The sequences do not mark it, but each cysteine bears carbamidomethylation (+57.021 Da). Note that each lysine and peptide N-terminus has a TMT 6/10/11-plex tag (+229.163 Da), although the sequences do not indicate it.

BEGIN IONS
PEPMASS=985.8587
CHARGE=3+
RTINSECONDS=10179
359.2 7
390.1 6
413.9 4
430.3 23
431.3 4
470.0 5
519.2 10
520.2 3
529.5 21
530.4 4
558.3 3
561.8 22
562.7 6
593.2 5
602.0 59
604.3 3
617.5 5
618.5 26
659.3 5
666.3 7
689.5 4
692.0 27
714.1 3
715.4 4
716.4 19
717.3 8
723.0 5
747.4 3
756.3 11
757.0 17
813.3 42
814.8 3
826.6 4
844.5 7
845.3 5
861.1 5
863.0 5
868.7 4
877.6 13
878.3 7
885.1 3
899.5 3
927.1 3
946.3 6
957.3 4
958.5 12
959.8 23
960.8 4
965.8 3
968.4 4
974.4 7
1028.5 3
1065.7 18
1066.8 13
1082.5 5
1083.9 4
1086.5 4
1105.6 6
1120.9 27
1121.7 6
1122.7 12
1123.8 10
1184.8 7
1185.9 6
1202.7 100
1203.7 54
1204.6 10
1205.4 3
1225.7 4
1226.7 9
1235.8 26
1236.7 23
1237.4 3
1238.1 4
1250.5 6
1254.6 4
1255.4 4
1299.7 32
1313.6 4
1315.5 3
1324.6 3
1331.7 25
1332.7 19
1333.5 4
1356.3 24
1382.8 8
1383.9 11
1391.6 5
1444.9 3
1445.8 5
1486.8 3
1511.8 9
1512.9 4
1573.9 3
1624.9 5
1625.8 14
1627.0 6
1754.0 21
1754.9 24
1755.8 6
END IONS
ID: TVVWN[Ammonia-loss]GPVGIFEIEPFNQGTQAIAR (prob. 65%)
Matched peaks:
y3 359.2
y7 716.4
y8 844.5
y9 958.5
y11 1202.7
y11++ 602.0
y12 1331.7
y13 1444.9
y13++ 723.0
y14 1573.9
y15++ 861.1
b3 529.5
b8 1065.7
b9 1122.7
b9++ 561.8
b10 1235.8
b10++ 618.5
b11++ 692.0
b12 1511.8
b13++ 813.3
b14 1754.0
b14++ 877.6
b18++ 1120.9
y8-H2O 826.6
y11-H2O 1184.8
y4 or b2 430.3
b3 13C 530.4
y7 13C 717.3
y8 13C 845.3
b8 13C 1066.8
b9 13C 1123.8
y11-H2O 13C 1185.9
y11 13C 1203.7
b10 13C 1236.7
y12 13C 1332.7
b12 13C 1512.9
b14 13C 1754.9

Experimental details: The sample was prepared from Paratrimastix pyriformis. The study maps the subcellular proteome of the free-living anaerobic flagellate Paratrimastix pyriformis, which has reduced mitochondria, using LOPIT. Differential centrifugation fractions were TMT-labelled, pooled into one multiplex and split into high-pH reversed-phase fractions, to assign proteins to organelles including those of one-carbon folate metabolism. The sample: material: cells; tmt channels: differential centrifugation subcellular fractions (LOPIT). enzyme=trypsin. MS instrument: Orbitrap Fusion | fragmentation: CID. MS2 resolution: low (0.5 m/z tolerance).